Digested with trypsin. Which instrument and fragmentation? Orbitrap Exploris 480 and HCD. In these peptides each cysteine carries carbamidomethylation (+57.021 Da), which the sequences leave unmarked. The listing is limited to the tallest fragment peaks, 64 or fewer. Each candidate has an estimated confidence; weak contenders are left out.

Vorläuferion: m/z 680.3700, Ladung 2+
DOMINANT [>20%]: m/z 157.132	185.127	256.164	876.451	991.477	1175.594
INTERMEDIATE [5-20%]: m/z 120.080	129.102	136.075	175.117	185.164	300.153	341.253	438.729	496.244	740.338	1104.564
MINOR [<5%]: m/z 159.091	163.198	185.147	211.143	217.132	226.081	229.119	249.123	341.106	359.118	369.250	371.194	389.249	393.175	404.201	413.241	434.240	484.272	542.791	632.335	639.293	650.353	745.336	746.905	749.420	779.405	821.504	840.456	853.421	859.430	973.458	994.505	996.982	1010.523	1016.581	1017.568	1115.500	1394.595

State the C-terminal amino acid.
Arginine [R].

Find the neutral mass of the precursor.
1358.725 Da; that is (m/z − 1.00728) times 2.

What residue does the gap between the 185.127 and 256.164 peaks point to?
Observed difference: 71.037. Matching residue: alanine (A). Residue mass: 71.037.

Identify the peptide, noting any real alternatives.
ALAIDPFNETIR [99%]

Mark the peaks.
- 120.080: Imm-F
- 157.132: a2
- 175.117: y1
- 185.127: b2
- 229.119: int(ID)
- 256.164: b3
- 300.153: int(AID)
- 341.253: a4
- 369.250: b4
- 389.249: y3
- 438.729: y7++
- 484.272: b5
- 496.244: y8++
- 632.335: y5
- 779.405: y6
- 859.430: y7-NH3
- 876.451: y7
- 973.458: y8-H2O
- 991.477: y8
- 1104.564: y9
- 1175.594: y10